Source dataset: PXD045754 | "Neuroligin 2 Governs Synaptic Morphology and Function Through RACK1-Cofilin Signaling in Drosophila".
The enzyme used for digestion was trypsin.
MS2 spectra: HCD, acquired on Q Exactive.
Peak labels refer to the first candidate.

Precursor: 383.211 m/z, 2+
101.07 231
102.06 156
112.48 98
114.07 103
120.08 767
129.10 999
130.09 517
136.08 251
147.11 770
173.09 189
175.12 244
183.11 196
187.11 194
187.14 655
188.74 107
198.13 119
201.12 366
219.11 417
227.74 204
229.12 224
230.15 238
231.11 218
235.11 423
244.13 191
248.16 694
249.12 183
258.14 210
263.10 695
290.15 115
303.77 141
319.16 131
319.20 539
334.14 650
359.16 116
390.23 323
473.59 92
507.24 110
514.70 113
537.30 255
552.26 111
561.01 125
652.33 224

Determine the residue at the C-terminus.
K, lysine.

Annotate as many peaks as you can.
147.11 (y1+ +K) | 248.16 (y2+ +T) | 319.20 (y3+ +A) | 390.23 (y4+ +A) | 537.30 (y5+ +F) | 652.33 (y6+ +D) | 229.12 (b2+ +ID) | 129.10 (y1-H2O+) | 130.09 (y1-NH3+) | 230.15 (y2-H2O+) | 187.11 (y4-NH3++) | 201.12 (a2+) | 173.09 (int. AT) | 219.11 (int. FA) | 235.11 (int. DF-CO) | 244.13 (int. AAT) | 263.10 (int. DF) | 290.15 (int. FAA) | 334.14 (int. DFA) | 120.08 (F immonium)

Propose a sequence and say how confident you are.
#1 IDFAATK (confident, 99%)

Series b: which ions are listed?
b2.